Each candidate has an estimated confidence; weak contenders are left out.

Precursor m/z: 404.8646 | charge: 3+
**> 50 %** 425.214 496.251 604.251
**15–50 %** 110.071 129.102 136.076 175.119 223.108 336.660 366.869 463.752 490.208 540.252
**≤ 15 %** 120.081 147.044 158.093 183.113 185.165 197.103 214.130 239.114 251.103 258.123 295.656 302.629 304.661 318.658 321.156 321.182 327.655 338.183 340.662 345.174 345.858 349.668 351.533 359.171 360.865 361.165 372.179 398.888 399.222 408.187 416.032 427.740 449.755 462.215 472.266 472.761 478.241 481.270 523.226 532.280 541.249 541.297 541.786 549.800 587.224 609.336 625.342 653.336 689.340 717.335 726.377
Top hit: GRM[Oxidation]ENLASYR
Probability: 0.99
Not ruled out: none
Modifications: oxidation on M3
Monoisotopic mass: 1211.5717 Da
Share of listed intensity explained: 61%
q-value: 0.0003
From protein: Protein phosphatase 1 regulatory subunit 3C (PPP1R3C, Q9UQK1)
Location: 308-317
Annotated peaks:
* 136.076 = imm. Y
* 158.093 = y1-NH3+
* 175.119 = y1+
* 197.103 = b2-NH3+
* 214.130 = b2+
* 223.108 = int SY-CO
* 251.103 = int SY
* 302.629 = b5++
* 321.156 = y2-NH3+
* 338.183 = y2+
* 359.171 = b6++
* 361.165 = b3+
* 408.187 = y3-NH3+
* 425.214 = y3+
* 462.215 = a4+
* 478.241 = y4-H2O+
* 490.208 = b4+
* 496.251 = y4+
* 540.252 = b5-CH4SO+
* 587.224 = b5-NH3+
* 604.251 = b5+
* 609.336 = y5+
* 653.336 = b6-CH4SO+
* 689.340 = a6+
* 717.335 = b6+

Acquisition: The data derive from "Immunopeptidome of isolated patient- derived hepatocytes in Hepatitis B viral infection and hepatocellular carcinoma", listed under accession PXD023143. This one is from Homo sapiens. Sample details: extract: HLA-I bound peptides (immunoprecipitation). The peptides were analyzed without enzymatic digestion. The peptide ions were fragmented by HCD; the mass spectrometer was Orbitrap Fusion Lumos.